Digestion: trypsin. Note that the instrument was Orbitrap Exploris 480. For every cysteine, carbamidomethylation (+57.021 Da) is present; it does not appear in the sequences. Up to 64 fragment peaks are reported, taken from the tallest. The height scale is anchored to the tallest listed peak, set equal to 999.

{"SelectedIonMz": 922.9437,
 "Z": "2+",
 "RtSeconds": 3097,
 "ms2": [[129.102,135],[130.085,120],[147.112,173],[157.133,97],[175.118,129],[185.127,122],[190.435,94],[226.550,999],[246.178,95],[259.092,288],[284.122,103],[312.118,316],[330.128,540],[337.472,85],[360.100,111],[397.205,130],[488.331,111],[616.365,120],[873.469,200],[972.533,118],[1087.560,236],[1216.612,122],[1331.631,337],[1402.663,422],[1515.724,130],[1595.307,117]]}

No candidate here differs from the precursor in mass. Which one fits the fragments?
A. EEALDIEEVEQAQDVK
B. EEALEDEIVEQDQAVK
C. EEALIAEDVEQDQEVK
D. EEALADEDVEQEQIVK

Option D.

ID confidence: 0.99
Explained peaks:
- 129.102: y1-H2O
- 130.085: y1-NH3
- 147.112: y1
- 157.133: AL-CO internal
- 185.127: AL internal
- 246.178: y2
- 259.092: b2
- 312.118: b3-H2O
- 330.128: b3
- 360.100: DED internal
- 616.365: y5
- 873.469: y7
- 972.533: y8
- 1087.560: y9
- 1216.612: y10
- 1331.631: y11
- 1402.663: y12